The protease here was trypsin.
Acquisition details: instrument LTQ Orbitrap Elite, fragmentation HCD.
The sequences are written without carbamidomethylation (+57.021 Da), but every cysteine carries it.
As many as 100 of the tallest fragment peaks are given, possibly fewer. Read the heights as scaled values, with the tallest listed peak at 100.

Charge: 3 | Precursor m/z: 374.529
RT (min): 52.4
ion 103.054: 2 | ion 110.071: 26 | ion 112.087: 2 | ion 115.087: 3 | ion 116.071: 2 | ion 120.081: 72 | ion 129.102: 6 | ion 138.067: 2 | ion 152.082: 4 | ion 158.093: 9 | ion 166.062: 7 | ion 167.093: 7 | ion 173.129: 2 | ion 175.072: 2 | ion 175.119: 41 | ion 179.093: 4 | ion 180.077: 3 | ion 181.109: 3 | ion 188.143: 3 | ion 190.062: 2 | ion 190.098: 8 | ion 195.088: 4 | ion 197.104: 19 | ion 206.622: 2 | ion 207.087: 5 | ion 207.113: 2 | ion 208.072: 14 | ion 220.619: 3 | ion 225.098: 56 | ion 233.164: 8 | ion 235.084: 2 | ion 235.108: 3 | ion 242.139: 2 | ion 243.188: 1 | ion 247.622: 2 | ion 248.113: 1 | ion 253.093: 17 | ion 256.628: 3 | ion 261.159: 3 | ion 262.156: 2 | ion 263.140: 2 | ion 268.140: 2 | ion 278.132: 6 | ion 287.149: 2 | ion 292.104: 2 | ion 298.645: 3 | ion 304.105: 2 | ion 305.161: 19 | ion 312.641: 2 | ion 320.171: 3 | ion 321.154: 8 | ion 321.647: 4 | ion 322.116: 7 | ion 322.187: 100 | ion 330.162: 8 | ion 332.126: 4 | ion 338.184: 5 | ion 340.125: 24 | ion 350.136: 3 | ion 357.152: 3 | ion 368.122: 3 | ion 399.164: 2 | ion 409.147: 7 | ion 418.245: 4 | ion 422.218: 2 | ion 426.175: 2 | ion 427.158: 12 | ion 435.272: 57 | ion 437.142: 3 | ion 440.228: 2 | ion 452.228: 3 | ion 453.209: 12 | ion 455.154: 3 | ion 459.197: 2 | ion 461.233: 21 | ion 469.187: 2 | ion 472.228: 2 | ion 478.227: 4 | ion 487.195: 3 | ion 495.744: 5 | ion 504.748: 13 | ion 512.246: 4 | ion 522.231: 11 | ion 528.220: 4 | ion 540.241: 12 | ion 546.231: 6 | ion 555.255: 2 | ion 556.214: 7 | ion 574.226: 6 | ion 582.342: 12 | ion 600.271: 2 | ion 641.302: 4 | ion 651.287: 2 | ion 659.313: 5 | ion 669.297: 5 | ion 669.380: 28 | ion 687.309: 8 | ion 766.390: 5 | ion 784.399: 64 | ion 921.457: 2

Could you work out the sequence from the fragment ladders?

The precursor sits at m/z 374.529 with charge 3+, so the neutral mass is 1120.565 Da.

Reading from the C-terminal end, the y series starts at water plus a proton (19.018):
y1 175.119: +156.101 = R
y2 322.187: +147.068 = F
y3 435.272: +113.085 = L/I
y4 582.342: +147.070 = F
y6 784.399: +202.057 = a gap (could be D + S, in either order)
y7 921.457: +137.058 = H
Subtracting the last y ion from MH+: 200.12 = a gap (could be L/I + S, or T + V, in either order)

In the b series, reading runs from the N-terminus and begins at a proton (1.007):
b 338.184: +337.177 = an open gap
b 453.209: +115.025 = D
b 540.241: +87.032 = S
b 687.309: +147.068 = F
Remainder from the last b ion to MH+ minus water: 416.25 = an open gap

Result: (200.12 Da)HDSFLFR, incomplete where a mass is shown. Read L as L or I.

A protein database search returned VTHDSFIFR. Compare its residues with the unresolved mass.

200.12: VT, 200.116 by calculation
The peptide's calculated mass is 1120.567 Da.

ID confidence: confident, 99%
Peak identities: 175.12 y1; 322.19 y2; 435.27 y3; 582.34 y4; 784.40 y6; 921.46 y7; 461.23 y7++; 338.18 b3; 453.21 b4; 540.24 b5; 687.31 b6; 158.09 y1-NH3; 305.16 y2-NH3; 418.25 y3-NH3; 766.39 y6-H2O; 452.23 y7-H2O++; 320.17 b3-H2O; 522.23 b5-H2O; 669.30 b6-H2O; 173.13 a2; 512.25 a5; 659.31 a6; 207.11 int. SF-CO; 225.10 int. HD-CO; 233.16 int. FI-CO; 235.11 int. SF; 253.09 int. HD; 261.16 int. FI; 322.12 int. HDS-H2O; 332.13 int. DSF-H2O; 340.13 int. HDS; 350.14 int. DSF; 487.20 int. HDSF; 110.07 immonium H; 112.09 immonium R-NH3; 120.08 immonium F